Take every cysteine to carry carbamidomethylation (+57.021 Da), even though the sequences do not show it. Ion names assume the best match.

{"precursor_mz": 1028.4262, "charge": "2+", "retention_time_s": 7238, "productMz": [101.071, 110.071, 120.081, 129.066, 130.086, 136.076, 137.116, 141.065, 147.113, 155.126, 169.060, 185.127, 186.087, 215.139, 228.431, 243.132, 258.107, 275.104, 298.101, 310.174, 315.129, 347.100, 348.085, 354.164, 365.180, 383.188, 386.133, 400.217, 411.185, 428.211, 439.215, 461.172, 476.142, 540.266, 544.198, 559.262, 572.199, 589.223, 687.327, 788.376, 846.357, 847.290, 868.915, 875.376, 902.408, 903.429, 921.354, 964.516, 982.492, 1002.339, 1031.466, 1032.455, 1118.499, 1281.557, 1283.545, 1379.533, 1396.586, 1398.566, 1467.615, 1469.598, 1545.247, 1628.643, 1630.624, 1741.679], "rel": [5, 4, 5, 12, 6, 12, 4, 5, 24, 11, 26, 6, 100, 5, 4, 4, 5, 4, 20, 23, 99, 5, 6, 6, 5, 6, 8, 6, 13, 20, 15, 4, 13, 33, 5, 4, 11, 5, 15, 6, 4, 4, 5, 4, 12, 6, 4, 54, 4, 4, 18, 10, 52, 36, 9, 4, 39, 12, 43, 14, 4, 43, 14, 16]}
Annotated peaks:
b2: 186.087
b3: 315.129
y9: 1118.499
y12: 1467.615
y11: 1396.586
y10: 1281.557
y4: 540.266
b2-NH3: 169.060
y1: 147.113
y2: 310.174
b3-NH3: 298.101
b4: 428.211
y8: 1031.466
y5: 687.327
y3: 439.215
b4-NH3: 411.185
Imm-Y: 136.076
y7: 902.408
y6: 788.376
y1-NH3: 130.086
a4: 400.217
Imm-F: 120.081
CAD internal: 347.100
Imm-Q: 101.071
QE internal: 258.107
EL-CO internal: 215.139
y11-NH3: 1379.533
EL internal: 243.132
Leading candidate: GQELCADYSENTFTEYK via the M+1 peak
Certainty: 0.90
Elemental formula: C88H127N21O34S
Explained intensity: 66%
Cleavages seen: 15 of 16
Protein: Vitamin D-binding protein (GC, P02774)
Observed mass: 2054.838 Da (M+1 peak)
Stretches of unproven order: G1-Q2

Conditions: Source species: Homo sapiens. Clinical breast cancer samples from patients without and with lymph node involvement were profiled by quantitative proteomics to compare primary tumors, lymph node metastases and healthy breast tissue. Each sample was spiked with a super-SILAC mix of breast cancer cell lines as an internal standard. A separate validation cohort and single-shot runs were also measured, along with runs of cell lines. Protein cleavage by trypsin. Precursors were fragmented using HCD.